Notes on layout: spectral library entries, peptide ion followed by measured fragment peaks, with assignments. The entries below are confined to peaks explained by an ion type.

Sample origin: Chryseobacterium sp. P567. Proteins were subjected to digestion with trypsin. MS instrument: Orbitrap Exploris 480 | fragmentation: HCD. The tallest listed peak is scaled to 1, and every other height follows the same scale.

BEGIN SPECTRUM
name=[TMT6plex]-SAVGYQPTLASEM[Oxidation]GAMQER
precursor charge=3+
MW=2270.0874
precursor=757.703
#Ion m/z	INTENSITY	Ion
136.076	0.72	Imm-Y
171.113	0.14	int. AV
175.119	0.21	y1
181.097	0.30	int. PT-H2O
199.108	0.17	int. PT
230.170	0.25	whole tag
388.239	0.18	b2
432.220	0.10	y3
487.307	0.33	b3
544.329	1.00	b4
563.261	0.13	y4
679.397	0.21	a5
691.319	0.25	y6
707.391	0.65	b5
774.353	0.18	y7-CH4SO
807.453	0.16	a6
835.449	0.95	b6
903.394	0.12	y8-CH4SO
990.427	0.36	y9-CH4SO
1054.426	0.13	y9
1061.465	0.26	y10-CH4SO
1125.463	0.11	y10
END SPECTRUM
Confidence in the match: near certain, 99%